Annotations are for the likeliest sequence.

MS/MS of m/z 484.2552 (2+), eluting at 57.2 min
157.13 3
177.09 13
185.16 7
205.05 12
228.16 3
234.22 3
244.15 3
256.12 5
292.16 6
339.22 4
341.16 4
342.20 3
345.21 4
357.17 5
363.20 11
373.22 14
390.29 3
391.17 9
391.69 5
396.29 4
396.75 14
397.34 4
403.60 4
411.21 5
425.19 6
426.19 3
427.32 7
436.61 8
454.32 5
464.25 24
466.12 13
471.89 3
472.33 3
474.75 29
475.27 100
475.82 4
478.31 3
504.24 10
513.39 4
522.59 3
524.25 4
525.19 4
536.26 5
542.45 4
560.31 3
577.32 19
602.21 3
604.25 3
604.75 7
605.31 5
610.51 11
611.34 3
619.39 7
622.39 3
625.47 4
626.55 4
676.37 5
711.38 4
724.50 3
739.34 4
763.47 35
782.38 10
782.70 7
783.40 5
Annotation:
234.22 → y2
363.20 → y3
464.25 → y4
577.32 → y5
676.37 → y6
763.47 → y7
205.05 → b2
292.16 → b3
391.17 → b4
504.24 → b5
605.31 → b6
345.21 → y3-H2O
560.31 → y5-NH3
373.22 → b4-H2O
177.09 → a2
475.27 → precursor-H2O(2+)
Top candidate: GFSVLTESK - very high
Modifications: none; Formula: C43H70N10O15; Calculated monoisotopic mass: 966.5022 Da; Explained intensity: 51%; Precursor neutral mass: 966.496 Da

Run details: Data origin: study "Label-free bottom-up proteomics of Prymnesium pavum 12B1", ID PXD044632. The sample was prepared from Prymnesium parvum. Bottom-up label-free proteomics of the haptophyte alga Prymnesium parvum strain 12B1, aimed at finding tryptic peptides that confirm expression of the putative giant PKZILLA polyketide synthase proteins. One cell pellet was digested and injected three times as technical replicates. Sample details: strain: 12B1; material: lyophilized cell pellet; extract: tryptic peptides (urea/SDS lysate). The protease here was trypsin. Acquisition: CID on Orbitrap Fusion. Expect fragment mass errors of up to 0.5 m/z.